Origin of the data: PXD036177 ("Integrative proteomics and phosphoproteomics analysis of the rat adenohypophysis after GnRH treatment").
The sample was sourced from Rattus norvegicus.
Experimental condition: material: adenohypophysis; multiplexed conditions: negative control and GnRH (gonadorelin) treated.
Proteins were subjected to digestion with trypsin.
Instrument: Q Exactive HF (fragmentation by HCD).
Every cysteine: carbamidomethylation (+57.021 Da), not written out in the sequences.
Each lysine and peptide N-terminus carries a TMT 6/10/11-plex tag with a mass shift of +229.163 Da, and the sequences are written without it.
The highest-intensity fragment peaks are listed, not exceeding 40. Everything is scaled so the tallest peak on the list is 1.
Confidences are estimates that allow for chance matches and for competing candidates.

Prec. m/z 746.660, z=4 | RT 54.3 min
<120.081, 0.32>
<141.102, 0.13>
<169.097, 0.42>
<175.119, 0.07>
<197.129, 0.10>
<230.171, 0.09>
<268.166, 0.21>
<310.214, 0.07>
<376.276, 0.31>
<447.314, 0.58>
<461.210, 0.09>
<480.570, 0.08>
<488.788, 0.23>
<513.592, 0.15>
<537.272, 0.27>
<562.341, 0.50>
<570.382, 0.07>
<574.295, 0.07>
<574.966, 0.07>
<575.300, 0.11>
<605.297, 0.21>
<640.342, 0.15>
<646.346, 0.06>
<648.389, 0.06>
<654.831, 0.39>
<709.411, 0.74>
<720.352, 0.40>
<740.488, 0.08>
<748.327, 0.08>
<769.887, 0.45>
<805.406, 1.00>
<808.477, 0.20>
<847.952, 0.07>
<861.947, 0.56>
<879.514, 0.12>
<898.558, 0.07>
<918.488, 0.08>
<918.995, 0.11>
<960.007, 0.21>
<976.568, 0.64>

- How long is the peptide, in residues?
  It has 24 residues.

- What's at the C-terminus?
  Lysine, symbol K.

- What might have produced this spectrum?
  GDLSGHFEHVMVALITAPAVFDAK (near certain, 99%)

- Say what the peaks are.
  376.276 y1 | 447.314 y2 | 562.341 y3 | 709.411 y4 | 808.477 y5 | 879.514 y6 | 976.568 y7 | 488.788 y7++ | 605.297 b9++ | 654.831 b10++ | 720.352 b11++ | 480.570 b11+++ | 769.887 b12++ | 513.592 b12+++ | 805.406 b13++ | 537.272 b13+++ | 861.947 b14++ | 574.966 b14+++ | 918.488 b15++ | 646.346 b16+++ | 960.007 b16-H2O++ | 141.102 AP-CO internal | 169.097 AP internal | 268.166 PAV internal | 120.081 imm. F | 230.171 tag ion | 575.300 b14+++ M+1 | 918.995 b15++ M+1

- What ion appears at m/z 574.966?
  At m/z 574.966: b14+++, corresponding to the first 14 residues (GDLSGHFEHVMVAL), charge 3+.

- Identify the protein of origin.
  Annexin A3 (Anxa3, P14669), residues 75 to 98.

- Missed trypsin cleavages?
  No site was missed.

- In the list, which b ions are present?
  b9, b10, b11, b12, b13, b14, b15 and b16.